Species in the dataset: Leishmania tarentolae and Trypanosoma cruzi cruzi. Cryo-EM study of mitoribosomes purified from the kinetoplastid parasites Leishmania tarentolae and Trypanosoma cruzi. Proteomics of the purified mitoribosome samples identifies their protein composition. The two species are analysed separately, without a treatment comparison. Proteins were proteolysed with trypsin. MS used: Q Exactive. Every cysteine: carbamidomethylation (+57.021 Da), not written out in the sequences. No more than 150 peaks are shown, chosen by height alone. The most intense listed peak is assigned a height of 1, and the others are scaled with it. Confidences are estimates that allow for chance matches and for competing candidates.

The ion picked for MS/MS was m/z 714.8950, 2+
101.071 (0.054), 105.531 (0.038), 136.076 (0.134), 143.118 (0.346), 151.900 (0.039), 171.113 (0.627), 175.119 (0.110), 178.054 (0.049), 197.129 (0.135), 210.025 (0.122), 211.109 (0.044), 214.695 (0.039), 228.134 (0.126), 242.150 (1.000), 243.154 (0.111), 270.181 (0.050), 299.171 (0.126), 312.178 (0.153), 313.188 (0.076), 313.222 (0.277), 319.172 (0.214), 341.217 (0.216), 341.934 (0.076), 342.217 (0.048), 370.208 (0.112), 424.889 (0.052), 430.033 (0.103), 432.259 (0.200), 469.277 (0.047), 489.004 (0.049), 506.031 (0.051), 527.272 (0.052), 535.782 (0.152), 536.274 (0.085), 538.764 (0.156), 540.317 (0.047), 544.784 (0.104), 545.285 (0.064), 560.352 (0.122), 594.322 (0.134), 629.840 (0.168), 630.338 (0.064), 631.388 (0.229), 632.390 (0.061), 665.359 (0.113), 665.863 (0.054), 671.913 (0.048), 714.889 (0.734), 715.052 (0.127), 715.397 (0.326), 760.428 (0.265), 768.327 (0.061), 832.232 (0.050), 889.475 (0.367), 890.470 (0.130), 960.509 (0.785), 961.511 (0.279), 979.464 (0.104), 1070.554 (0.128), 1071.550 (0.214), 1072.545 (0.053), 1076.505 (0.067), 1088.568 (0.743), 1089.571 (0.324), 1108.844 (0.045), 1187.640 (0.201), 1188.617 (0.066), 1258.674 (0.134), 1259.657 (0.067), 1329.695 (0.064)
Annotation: y1 at 175.119; y3 at 319.172; y4 at 432.259; y5 at 560.352; y6 at 631.388; y7 at 760.428; y8 at 889.475; y9 at 960.509; y10 at 1088.568; y10++ at 544.784; y11 at 1187.640; y11++ at 594.322; y12 at 1258.674; y12++ at 629.840; y13++ at 665.359; b2 at 171.113; b3 at 242.150; b4 at 341.217; b5 at 469.277; b6 at 540.317; y10-H2O at 1070.554; y10-NH3 at 1071.550; y10-H2O++ at 535.782; y10-NH3++ at 536.274; a2 at 143.118; a4 at 313.222; precursor++ at 714.889; int. VQ at 228.134; int. AVQ at 299.171; int. AAVQ at 370.208; imm Q at 101.071; b3 M+1 at 243.154; b4 M+1 at 342.217; y10++ M+1 at 545.285; y12++ M+1 at 630.338; y6 M+1 at 632.390; y13++ M+1 at 665.863; precursor++ M+1 at 715.397; y9 M+1 at 961.511; y10-NH3 M+1 at 1072.545; y10 M+1 at 1089.571
Match: VAAVQAEEAKLSGR
Posterior probability: 99%
Molecular formula: C60H105N19O21 | Monoisotopic mass: 1427.7732 Da | Precursor error: +1.5 ppm | Explained intensity: 81% | Cleavages seen: 12 of 13 | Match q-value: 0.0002 | Order taken from the database: S12-G13